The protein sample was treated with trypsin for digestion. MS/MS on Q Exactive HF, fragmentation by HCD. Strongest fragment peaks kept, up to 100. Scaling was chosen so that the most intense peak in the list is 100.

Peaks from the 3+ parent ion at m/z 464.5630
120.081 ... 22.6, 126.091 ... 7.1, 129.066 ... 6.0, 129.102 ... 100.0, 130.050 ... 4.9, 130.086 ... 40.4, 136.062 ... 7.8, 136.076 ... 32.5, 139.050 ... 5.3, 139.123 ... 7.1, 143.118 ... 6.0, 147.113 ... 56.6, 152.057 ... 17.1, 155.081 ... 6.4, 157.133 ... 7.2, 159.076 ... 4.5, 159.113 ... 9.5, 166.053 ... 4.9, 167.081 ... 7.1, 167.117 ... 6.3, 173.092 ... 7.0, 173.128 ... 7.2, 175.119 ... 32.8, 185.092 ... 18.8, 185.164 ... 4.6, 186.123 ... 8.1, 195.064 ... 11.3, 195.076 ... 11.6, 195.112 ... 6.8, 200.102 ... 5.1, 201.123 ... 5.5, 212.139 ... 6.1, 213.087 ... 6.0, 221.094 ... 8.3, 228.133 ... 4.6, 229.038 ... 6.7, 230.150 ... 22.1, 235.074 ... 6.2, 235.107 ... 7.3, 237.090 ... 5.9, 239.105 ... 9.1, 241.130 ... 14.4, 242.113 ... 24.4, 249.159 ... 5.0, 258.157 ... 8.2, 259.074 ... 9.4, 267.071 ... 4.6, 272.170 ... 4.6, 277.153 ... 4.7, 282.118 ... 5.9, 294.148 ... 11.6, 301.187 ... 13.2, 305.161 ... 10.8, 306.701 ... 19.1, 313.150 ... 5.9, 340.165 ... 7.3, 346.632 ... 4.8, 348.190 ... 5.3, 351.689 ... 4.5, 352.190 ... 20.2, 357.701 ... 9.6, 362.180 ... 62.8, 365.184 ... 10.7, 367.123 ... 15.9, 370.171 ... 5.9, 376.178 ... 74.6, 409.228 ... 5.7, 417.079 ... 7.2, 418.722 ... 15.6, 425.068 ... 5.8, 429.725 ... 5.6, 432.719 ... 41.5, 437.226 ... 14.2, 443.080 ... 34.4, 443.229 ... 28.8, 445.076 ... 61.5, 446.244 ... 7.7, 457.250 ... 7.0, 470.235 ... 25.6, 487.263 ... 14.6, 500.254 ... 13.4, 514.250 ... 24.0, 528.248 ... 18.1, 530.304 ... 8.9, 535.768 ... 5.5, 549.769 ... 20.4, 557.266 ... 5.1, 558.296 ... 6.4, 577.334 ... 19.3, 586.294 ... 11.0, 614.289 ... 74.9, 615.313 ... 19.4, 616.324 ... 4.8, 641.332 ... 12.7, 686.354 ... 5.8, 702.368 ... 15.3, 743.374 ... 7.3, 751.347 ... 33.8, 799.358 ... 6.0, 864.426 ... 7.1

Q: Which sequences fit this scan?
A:
  TRPDSGHLYAM(ox)K | 0.99

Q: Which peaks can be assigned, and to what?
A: 129.10 is y1-H2O+; 130.09 is y1-NH3+; 136.08 is imm(Y); 147.11 is y1+; 230.15 is y2-CH4SO+; 241.13 is b2-NH3+; 258.16 is b2+; 282.12 is SGH internal; 294.15 is y2+; 301.19 is y3-CH4SO+; 348.19 is LYA internal; 365.18 is y3+; 376.18 is b7++; 432.72 is b8++; 443.23 is prec-CH4SO+++; 470.24 is b4+; 514.25 is b9++; 528.25 is y4+; 549.77 is b10++; 557.27 is b5+; 577.33 is y5-CH4SO+; 586.29 is a6+; 614.29 is b6+; 641.33 is y5+; 751.35 is b7+; 864.43 is b8+

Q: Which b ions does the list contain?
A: b2, b4, b5, b6, b7, b8, b9 and b10.

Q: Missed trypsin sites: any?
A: Missed sites: 0.